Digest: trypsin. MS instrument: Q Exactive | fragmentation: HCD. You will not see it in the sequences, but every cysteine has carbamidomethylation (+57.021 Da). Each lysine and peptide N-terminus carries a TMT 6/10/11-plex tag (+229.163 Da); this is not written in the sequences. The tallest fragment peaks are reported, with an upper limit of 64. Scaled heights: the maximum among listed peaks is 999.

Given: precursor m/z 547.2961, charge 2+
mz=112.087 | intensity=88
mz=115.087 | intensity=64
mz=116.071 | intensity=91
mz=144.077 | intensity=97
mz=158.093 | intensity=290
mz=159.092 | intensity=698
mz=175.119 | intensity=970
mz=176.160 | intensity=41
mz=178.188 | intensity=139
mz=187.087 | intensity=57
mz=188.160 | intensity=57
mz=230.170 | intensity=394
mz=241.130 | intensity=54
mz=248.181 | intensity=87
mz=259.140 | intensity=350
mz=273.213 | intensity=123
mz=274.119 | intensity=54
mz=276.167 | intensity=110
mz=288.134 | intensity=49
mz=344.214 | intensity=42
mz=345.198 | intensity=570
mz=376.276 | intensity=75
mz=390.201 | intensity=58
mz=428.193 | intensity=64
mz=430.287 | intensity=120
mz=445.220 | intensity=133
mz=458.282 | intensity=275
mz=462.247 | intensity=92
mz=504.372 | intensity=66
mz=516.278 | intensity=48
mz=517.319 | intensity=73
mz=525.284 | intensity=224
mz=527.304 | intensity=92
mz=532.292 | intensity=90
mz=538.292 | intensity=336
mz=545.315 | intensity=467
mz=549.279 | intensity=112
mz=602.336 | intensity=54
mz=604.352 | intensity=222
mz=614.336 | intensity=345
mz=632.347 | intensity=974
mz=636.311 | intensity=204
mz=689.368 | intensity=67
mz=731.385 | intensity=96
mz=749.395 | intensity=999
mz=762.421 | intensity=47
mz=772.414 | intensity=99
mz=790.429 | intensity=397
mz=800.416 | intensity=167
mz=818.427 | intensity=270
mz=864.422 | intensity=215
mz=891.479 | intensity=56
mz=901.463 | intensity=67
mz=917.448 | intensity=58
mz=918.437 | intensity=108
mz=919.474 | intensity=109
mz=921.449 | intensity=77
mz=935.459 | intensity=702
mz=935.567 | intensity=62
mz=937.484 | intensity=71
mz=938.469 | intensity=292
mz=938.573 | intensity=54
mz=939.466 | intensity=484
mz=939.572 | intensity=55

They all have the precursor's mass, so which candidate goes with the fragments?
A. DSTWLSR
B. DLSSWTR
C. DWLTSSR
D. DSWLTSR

B, namely DLSSWTR. Matching b and y ions: 4 for A, 12 for B, 4 for C and 5 for D.

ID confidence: firm
Ions assigned:
imm. R-NH3 112.087
y1-NH3 158.093
imm. W 159.092
y1 175.119
cleaved tag 230.170
y2-NH3 259.140
internal SW 274.119
y2 276.167
internal WT 288.134
b1 345.198
a2 430.287
y3-NH3 445.220
b2 458.282
y3 462.247
a3 517.319
b3-H2O 527.304
p-H2O++ 538.292
b3 545.315
y4 549.279
a4 604.352
b4-H2O 614.336
b4 632.347
y5 636.311
y6-H2O 731.385
y6 749.395
a5 790.429
b5-H2O 800.416
b5 818.427
a6 891.479
b6-H2O 901.463
b6 919.474